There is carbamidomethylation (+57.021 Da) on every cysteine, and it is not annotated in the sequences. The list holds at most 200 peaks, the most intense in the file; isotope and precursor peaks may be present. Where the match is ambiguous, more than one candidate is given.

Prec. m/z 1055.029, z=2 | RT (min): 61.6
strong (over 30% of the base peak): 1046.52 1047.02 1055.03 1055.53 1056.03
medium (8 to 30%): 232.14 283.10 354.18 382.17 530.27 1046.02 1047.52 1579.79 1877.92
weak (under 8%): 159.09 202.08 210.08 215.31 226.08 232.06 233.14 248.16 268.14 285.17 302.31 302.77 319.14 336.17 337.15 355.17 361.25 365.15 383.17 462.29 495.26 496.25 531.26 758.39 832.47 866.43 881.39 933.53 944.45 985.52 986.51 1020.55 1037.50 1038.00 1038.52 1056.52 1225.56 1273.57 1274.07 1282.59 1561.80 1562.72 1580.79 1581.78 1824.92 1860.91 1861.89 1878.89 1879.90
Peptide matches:
1. QRPGQGLEWIGEIN(+0.98)PSNGR (50%)
2. QRPGQGLEWIGEINPSN(+0.98)GR (10%)
Same sequence; the site is what is uncertain.
Peaks accounted for (best match):
- 159.09: imm. W
- 202.08: SN internal
- 232.14: y2
- 233.14: y2 iso1
- 268.14: b2-NH3
- 285.17: b2
- 530.27: y5
- 758.39: y7
- 944.45: y9
- 1046.02: prec-H2O 2+
- 1046.52: prec-NH3 2+
- 1047.02: prec-NH3 2+ iso1
- 1047.52: prec-NH3 2+ iso2
- 1055.03: prec 2+
- 1055.53: prec 2+ iso1
- 1056.03: prec 2+ iso2
- 1056.52: prec 2+ iso3
- 1561.80: b14-H2O
- 1579.79: b14
- 1580.79: b14 iso1
- 1860.91: b17-NH3
- 1877.92: b17

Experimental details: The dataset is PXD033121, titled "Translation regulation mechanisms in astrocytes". The analysed material came from Mus musculus. The peptides come from proteins digested with trypsin. Fragment spectra were generated by HCD and measured on Q Exactive HF.